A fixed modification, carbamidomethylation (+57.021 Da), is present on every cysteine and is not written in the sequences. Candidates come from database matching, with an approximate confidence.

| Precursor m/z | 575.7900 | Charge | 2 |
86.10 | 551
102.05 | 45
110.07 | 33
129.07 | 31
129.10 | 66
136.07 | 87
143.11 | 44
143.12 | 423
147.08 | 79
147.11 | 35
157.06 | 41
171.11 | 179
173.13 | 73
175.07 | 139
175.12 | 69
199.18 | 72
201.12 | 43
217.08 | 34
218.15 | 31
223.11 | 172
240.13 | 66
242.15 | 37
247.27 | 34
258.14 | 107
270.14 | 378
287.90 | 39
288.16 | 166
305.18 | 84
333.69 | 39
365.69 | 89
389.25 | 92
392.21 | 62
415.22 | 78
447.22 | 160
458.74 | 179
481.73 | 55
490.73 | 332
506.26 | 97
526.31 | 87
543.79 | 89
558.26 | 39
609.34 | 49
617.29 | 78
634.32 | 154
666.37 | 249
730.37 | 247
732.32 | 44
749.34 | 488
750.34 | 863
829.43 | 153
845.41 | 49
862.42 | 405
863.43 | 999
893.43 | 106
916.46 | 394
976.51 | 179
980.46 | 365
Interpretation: SSILDQNSSAK with an M+1 precursor
Probability: 85%
Close rivals: anything else (confidence 15%)
Modifications: none | Elemental formula: C46H80N14O20 | Theoretical neutral mass: 1148.5673 Da | Intensity explained: 52% | Backbone bonds with an ion: 9 of 10 | Observed mass: 1149.565 Da (M+1 peak)
Ions assigned:
| m/z | ion |
|---|---|
| 147.11 | y1 |
| 218.15 | y2 |
| 305.18 | y3 |
| 392.21 | y4 |
| 506.26 | y5 |
| 634.32 | y6 |
| 749.34 | y7 |
| 862.42 | y8 |
| 175.07 | b2 |
| 288.16 | b3 |
| 845.41 | b8 |
| 129.10 | y1-H2O |
| 201.12 | y2-NH3 |
| 617.29 | y6-NH3 |
| 732.32 | y7-NH3 |
| 157.06 | b2-H2O |
| 270.14 | b3-H2O |
| 147.08 | a2 |
| 86.10 | L/I immonium |
| 750.34 | y7 M+1 |
| 863.43 | y8 M+1 |
Probably co-isolated: GISYGM[+15.9949]HTIR [z=2] - b2 171.11, y1 175.12, b3 258.14, y3 389.25, y4 526.31, y6 730.37, y7 893.43, y8 980.46

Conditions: Sample organism: Toxoplasma gondii ME49. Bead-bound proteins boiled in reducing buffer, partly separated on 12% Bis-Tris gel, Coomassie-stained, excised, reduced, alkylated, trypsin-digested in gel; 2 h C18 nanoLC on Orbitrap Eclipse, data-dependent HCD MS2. The proteins had been digested by trypsin. The spectra were recorded on Orbitrap Eclipse.